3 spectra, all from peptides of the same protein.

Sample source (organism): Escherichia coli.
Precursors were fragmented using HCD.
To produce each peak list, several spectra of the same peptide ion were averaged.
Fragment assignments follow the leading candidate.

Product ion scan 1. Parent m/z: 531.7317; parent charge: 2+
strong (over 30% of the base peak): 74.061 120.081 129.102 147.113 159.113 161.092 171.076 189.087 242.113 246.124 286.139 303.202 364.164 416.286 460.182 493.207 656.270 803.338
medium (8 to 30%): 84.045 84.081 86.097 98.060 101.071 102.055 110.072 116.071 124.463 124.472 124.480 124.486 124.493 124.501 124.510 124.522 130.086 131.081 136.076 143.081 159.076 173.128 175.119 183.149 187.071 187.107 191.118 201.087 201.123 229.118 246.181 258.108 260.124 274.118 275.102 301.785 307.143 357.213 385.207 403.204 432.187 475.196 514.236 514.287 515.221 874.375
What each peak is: 161.092 a2 | 171.076 b2-H2O | 147.113 y1 | 656.270 y5 | 242.113 b3-H2O | 364.164 y3 | 189.087 b2 | 74.061 a1 | 120.081 imm(F) | 129.102 y1-H2O | 803.338 y6 | 493.207 y4 | 874.375 y7 | 187.071 int(EG) | 307.143 y2 | 84.045 imm(E-H2O) | 136.076 imm(Y) | 130.086 y1-NH3 | 84.081 imm(K-NH3) | 260.124 b3 | 102.055 imm(E) | 475.196 y4-H2O | 131.081 int(SA-CO) | 159.076 int(SA)
Best match: TSAFYEGC[+57.0215]K
Chance of being right: 99%

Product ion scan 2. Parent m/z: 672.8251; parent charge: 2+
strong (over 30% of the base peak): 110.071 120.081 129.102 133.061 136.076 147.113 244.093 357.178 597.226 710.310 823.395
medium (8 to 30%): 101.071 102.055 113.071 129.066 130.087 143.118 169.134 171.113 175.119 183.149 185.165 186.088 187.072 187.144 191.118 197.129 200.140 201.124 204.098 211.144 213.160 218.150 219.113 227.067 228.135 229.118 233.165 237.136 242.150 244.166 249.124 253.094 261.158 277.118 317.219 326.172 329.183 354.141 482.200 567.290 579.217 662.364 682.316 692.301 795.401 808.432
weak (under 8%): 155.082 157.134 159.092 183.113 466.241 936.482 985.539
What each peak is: 120.081 imm(F) | 710.310 b6 | 597.226 b5 | 110.071 imm(H) | 133.061 y1 | 823.395 b7 | 357.178 int(QDL) | 244.093 y2-H2O | 354.141 b3 | 682.316 a6 | 102.055 imm(E) | 482.200 b4 | 101.071 imm(Q) | 579.217 b5-H2O | 692.301 b6-H2O | 795.401 a7 | 936.482 b8
Best match: TDHQDLIIFEN
Chance of being right: 99%

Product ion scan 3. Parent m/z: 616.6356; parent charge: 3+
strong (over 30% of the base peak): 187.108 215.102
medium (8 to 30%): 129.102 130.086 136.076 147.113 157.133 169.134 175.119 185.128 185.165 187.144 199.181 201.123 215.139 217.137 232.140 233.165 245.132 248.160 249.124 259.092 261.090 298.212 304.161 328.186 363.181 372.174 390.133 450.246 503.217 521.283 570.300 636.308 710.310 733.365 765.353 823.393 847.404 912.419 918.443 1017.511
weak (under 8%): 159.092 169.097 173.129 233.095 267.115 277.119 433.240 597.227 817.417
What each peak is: 636.308 y6 | 521.283 y5 | 175.119 y1 | 823.393 b7 | 710.310 b6 | 765.353 y7 | 912.419 y8 | 450.246 y4 | 232.140 y2 | 597.227 b5
Best match: TDHQDLIIFEN[+0.9840]AAFGR
Chance of being right: 99%

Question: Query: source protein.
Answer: Polyamine aminopropyltransferase (speE, P09158).

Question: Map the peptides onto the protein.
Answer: TDHQDLIIFEN (30-40), TDHQDLIIFENAAFGR (30-45), TSAFYEGCK (171-179).

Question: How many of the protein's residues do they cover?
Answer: Coverage: 25 of 288 residues, 9%.